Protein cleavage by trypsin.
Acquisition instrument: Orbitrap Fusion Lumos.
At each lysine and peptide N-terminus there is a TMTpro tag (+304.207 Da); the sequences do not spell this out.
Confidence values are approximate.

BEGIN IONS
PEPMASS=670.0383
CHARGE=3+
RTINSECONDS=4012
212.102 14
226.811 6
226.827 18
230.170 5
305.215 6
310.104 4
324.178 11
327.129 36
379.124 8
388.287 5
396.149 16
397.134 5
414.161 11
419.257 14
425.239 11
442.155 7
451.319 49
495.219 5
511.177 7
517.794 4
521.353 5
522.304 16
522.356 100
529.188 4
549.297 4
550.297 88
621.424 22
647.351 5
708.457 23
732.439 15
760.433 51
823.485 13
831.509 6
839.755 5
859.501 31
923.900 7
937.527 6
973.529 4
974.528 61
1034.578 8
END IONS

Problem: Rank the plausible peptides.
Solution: GGMPLVDPNDSVAK
Certainty: secure
Also possible: n/a

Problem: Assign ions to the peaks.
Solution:
  522.356 y2
  550.297 b3
  974.528 b7
  760.433 b5
  451.319 y1
  327.129 internal DPN
  859.501 b6
  708.457 y4
  621.424 y3
  522.304 a3
  732.439 a5
  212.102 internal PN
  419.257 b2
  823.485 y5
  414.161 internal PNDS
  425.239 internal PLVD
  1034.578 y7
  442.155 internal DPND
  831.509 a6
  305.215 whole tag
  937.527 y6
  647.351 b4
  517.794 y7 2+